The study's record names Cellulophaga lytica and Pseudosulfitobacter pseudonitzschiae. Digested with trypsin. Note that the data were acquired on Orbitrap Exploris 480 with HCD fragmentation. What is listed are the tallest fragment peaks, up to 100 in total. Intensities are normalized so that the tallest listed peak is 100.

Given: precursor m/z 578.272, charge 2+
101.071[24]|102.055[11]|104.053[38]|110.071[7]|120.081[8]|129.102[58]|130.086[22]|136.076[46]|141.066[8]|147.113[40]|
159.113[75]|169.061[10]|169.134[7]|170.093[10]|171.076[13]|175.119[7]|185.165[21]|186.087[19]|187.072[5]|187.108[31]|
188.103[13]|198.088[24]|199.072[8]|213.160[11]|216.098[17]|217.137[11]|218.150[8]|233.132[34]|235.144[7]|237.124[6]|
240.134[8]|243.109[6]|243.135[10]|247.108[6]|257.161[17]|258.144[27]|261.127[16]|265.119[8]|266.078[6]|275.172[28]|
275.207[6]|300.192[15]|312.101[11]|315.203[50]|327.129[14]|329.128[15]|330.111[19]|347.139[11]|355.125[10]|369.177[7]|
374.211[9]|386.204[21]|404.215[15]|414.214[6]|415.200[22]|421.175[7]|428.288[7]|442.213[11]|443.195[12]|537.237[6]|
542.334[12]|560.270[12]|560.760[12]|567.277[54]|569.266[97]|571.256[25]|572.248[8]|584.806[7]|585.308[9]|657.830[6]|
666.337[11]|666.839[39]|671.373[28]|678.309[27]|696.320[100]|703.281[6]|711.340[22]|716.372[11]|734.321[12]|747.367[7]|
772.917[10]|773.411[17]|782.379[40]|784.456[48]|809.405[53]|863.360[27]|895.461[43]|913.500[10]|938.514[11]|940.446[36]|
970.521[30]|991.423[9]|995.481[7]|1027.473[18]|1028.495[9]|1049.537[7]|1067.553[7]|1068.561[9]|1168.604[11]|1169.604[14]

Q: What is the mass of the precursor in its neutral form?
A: Neutral mass: 1154.529 Da; formula: (m/z − 1.00728) × 2.

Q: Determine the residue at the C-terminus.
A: Lysine [K].

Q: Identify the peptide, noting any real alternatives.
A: QSMIEYEQK
How sure: secure, 99%

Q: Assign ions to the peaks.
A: 101.07 a1+; 102.06 imm(E); 104.05 imm(M); 129.10 y1-H2O+; 130.09 y1-NH3+; 136.08 imm(Y); 147.11 y1+; 188.10 a2+; 198.09 b2-H2O+; 199.07 b2-NH3+; 216.10 b2+; 243.14 internal-IE; 257.16 y2-H2O+; 258.14 y2-NH3+; 275.17 y2+; 329.13 b3-H2O+; 330.11 b3-NH3+; 347.14 b3+; 386.20 y3-H2O+; 404.22 y3+; 421.18 internal-YEQ; 442.21 b4-H2O+; 443.20 b4-NH3+; 537.24 internal-MIEY; 567.28 y4+; 569.27 precursor-H2O++; 571.26 b5-H2O+; 678.31 y5-H2O+; 696.32 y5+; 734.32 b6-H2O+; 809.41 y6+; 863.36 b7-H2O+; 940.45 y7+; 991.42 b8-H2O+; 1027.47 y8+